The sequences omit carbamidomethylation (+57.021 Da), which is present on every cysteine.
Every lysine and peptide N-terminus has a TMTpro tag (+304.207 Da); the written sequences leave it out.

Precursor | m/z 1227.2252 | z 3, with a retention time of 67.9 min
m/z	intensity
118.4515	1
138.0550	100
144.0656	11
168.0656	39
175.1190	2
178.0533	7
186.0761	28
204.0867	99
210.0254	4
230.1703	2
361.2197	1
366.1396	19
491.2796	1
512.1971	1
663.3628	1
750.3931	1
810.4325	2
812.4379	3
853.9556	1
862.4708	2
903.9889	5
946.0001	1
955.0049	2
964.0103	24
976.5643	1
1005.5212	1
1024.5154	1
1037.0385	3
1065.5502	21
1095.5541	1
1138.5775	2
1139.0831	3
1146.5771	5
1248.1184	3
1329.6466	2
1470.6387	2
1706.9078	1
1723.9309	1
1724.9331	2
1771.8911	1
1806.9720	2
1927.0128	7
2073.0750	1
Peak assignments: y_1 (175.12); y_3 (361.22); b_2 (491.28); b_4 (663.36); b_5 (750.39); b_7 (976.56); HexNAc fragment oxonium (138.06); HexNAc fragment oxonium (144.07); HexNAc-2H2O oxonium (168.07); HexNAc-H2O oxonium (186.08); HexNAc oxonium (204.09); HexHexNAc oxonium (366.14); HexHexNAcFuc oxonium (512.20); Y0++ (862.47); Y1++ (964.01); Y1+Fuc++ (1037.04); Y2++ (1065.55); Y2+Fuc++ (1138.58); Y3++ (1146.58); Y0 (1723.93); Y1 (1927.01); Y1+Fuc (2073.08); Y2+Fuc++ isotope (1139.08); Y0 isotope (1724.93)
Putative peptide: GETASLLCNISVR plus an N-glycan near 1956 Da; its composition is open (prob. 0.90)
Precursor neutral mass: 3678.654 Da

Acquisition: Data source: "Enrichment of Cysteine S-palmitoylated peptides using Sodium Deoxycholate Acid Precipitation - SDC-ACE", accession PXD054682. The study covers Acyrthosiphon pisum and Mus musculus. The sample: material: tissue membrane protein fraction (pooled TMT mix of six tissues); tmt channels: kidney, heart, brain, liver, brown adipose tissue, white adipose tissue (2 replicates each), tissue mixture; extract: SDC-ACE enriched de-palmitoylated peptides; method: TMTpro labelling, high pH RP fractionation, Orbitrap Exploris 480, HCD; fraction: high pH fraction 04. Proteins were subjected to digestion with trypsin. How were the ions fragmented? By HCD.